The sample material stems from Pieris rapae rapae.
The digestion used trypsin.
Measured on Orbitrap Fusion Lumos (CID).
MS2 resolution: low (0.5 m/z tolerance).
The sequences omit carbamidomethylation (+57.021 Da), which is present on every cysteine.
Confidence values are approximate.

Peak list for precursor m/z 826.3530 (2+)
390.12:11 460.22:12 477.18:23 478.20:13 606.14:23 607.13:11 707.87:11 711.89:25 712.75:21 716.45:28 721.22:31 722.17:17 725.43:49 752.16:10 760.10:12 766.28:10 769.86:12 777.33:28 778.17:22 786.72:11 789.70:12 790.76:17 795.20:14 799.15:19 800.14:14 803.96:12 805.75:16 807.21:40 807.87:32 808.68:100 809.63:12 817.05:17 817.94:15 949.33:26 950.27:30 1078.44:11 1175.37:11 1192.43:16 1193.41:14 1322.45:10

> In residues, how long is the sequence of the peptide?
Residues: 14.

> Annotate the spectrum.
725.43 (y12^2+), 721.22 (y6), 949.33 (y8), 477.18 (y4), 606.14 (y5), 722.17 (y6 13C), 1192.43 (y10), 1193.41 (y10 13C), 460.22 (b4), 1175.37 (b10), 607.13 (y5 13C), 390.12 (y3), 1078.44 (y9)

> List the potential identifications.
TTQENEDLDESTNR - 99%

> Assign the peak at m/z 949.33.
It is y8 at m/z 949.33: the last 8 residues (DLDESTNR), charge 1+.